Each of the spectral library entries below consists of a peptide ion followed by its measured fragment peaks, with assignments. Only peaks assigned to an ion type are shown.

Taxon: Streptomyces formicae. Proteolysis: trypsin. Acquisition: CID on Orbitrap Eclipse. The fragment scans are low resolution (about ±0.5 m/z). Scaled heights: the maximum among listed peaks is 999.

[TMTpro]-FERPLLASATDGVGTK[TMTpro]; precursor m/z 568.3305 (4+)
451.29 344 y1
552.44 177 y2
591.42 811 y3-H2O
592.31 184 y3-H2O 13C
607.29 308 y15 3+
609.47 273 y3
753.41 293 b11 2+
781.96 999 b12 2+
831.43 634 b13 2+
P(correct): 99%

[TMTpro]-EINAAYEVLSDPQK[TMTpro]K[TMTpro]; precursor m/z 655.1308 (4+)
442.29 27 y2 2+
451.32 58 y1
548.27 304 b7 2+
554.96 999 y4 2+
597.74 521 b8 2+
612.40 212 y5 2+
697.79 118 b10 2+
712.46 158 y7 2+
746.37 32 b11-H2O 2+
762.10 63 y8 2+
803.47 80 b5
804.44 30 b5 13C
826.45 30 y9 2+
966.54 19 b6
1095.55 40 b7
P(correct): 99%